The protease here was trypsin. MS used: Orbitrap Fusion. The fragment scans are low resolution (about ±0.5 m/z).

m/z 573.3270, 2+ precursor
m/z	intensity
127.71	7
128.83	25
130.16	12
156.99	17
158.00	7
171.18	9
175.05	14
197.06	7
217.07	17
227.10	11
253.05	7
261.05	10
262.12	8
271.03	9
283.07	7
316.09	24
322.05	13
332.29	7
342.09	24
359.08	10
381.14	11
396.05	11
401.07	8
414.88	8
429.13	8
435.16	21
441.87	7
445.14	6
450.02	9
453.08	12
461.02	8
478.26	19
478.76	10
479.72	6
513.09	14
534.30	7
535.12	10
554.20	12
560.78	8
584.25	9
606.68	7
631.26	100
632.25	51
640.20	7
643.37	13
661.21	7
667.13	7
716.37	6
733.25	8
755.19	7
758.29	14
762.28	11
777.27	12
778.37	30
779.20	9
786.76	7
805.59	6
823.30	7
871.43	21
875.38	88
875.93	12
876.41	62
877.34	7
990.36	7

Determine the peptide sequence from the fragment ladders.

The precursor m/z of 573.3270 at charge 2+ translates to a neutral mass of 1144.639 Da.

y ions read from the C-terminal end; the starting point is water plus a proton (19.018):
y1 175.05: +156.03 = R
y2 322.05: +147.00 = F
y3 435.16: +113.11 = L/I
y4 534.30: +99.14 = V
y5 631.26: +96.96 = P
y6 778.37: +147.11 = F
y7 875.38: +97.01 = P
Beyond the last y ion, up to the whole peptide (MH+): 270.27 = a gap that fits N + R (order open)

Stepping through the b ions from the N-terminus, beginning from a proton (1.007):
b 156.99: +155.98 = a gap that fits R, or G + V (order open)
b 271.03: +114.04 = N

From these steps alone: [155.98]NPFPVLFR. Any L could be I.

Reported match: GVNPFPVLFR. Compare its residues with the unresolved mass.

155.98 = GV (calculated 156.090)
Peptide mass: 1144.639 Da (calculated).

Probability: 0.99
Marked peaks:
y1	175.05
y2	322.05
y3	435.16
y4	534.30
y5	631.26
y5 2+	316.09
y6	778.37
y7	875.38
b2	156.99
b3	271.03
b3-H2O	253.05
a6	584.25
y5 13C	632.25
y6 13C	779.20